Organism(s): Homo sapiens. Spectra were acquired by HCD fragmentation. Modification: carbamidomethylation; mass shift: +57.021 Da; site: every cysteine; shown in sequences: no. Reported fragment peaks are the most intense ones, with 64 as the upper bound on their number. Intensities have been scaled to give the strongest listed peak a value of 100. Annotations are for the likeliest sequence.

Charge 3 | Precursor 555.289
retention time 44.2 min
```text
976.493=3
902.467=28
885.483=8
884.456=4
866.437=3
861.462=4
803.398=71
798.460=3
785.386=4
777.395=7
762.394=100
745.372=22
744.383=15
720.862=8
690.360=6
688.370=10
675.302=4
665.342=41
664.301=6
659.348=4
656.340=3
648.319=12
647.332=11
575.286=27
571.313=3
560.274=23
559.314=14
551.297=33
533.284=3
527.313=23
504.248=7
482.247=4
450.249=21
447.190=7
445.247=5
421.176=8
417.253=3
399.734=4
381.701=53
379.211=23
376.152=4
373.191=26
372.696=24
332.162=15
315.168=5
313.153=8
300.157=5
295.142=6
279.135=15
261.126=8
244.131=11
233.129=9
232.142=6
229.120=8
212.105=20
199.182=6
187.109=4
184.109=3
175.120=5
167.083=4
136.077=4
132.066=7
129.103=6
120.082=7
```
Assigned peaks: 762.394 -> y7, 803.398 -> b7, 381.701 -> y7++, 665.342 -> y6, 551.297 -> y5, 902.467 -> b8, 575.286 -> b5, 373.191 -> y7-NH3++, 372.696 -> y7-H2O++, 560.274 -> internal-PYALD, 379.211 -> y3, 745.372 -> b14++, 450.249 -> y4, 212.105 -> internal-PN, 744.383 -> y7-H2O, 332.162 -> internal-PYA, 648.319 -> y6-NH3, 244.131 -> b2, 647.332 -> y6-H2O, 688.370 -> b6, 233.129 -> internal-PY-CO, 229.120 -> internal-LD, 261.126 -> internal-PY, 313.153 -> internal-PNT, 504.248 -> b4, 447.190 -> internal-DPYA, 120.082 -> F immonium, 232.142 -> y2, 295.142 -> internal-PNT-H2O, 445.247 -> internal-PYAL, 175.120 -> y1, 300.157 -> internal-ALD, 659.348 -> internal-PYALDV, 136.077 -> Y immonium, 376.152 -> internal-DPY, 785.386 -> b7-H2O, 884.456 -> b8-H2O, 861.462 -> y8, 184.109 -> internal-PN-CO, 533.284 -> y5-H2O, 976.493 -> y9
Possible sequences:
#1 KDPYALDVPNTAFGR [0.99]
Formula: C75H114N20O23 | Bond coverage: 12 of 14 | Protein match: Melanoma inhibitory activity protein 2 (MIA2, Q96PC5) | Position in protein: 1108-1122 | Organism: Homo sapiens | Neutral mass: 1662.845 Da | Stretches of unproven order: K1-D2, P3-Y4